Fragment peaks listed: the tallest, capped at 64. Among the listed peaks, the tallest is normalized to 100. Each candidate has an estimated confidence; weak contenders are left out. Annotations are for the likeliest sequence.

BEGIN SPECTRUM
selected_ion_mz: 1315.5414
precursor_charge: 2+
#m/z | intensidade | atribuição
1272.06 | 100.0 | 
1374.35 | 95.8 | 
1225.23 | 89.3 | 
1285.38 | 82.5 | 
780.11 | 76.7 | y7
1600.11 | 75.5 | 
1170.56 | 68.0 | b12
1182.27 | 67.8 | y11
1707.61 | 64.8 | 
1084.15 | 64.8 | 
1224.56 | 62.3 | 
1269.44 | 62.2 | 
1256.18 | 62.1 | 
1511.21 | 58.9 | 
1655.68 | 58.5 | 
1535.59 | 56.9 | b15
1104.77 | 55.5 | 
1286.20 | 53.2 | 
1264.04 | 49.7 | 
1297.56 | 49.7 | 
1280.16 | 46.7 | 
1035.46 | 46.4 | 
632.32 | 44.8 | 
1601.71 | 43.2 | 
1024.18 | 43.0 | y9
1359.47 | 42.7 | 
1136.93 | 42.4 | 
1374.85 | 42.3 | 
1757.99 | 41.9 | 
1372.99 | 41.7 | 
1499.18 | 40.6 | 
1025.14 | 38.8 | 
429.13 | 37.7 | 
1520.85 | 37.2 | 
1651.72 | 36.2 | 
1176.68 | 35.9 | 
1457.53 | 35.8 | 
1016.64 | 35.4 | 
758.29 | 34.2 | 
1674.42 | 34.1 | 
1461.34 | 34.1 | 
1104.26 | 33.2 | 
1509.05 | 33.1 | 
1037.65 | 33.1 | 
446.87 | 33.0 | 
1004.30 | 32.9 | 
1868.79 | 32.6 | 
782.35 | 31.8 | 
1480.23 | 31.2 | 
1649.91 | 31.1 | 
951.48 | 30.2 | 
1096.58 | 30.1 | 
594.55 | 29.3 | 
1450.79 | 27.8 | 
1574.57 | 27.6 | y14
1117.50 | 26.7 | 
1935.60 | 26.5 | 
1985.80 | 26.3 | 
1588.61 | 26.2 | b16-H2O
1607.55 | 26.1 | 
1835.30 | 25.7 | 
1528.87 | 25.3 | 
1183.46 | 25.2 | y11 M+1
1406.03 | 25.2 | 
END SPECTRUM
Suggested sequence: EEPAAPTSTATNMFSALMGESDDEE
Assignment confidence: 0.90
Modified residues: none | Formula: C107H164N26O47S2 | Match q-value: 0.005 | From protein: Eukaryotic initiation factor 4F subunit p150 (TIF4631, P39935) | Position in protein: 928-952 | Organism: Saccharomyces cerevisiae | Order taken from the database: E1-T11, M13-F14, L17-M18, G19-E25

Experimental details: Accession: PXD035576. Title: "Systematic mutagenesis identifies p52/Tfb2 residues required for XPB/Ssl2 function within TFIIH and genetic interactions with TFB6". The material is from Saccharomyces cerevisiae. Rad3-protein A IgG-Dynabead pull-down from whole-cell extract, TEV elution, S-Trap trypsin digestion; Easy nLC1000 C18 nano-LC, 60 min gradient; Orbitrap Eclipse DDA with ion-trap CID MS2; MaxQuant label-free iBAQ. Sample details: material: Rad3-protein A immunoprecipitate (TFIIH) from whole-cell extract; medium: CSM minus leucine; extract: IgG pull-down, TEV elution, trypsin digest. The digest was prepared with trypsin. Instrument | Orbitrap Eclipse. The fragment scans are low resolution (about ±0.5 m/z).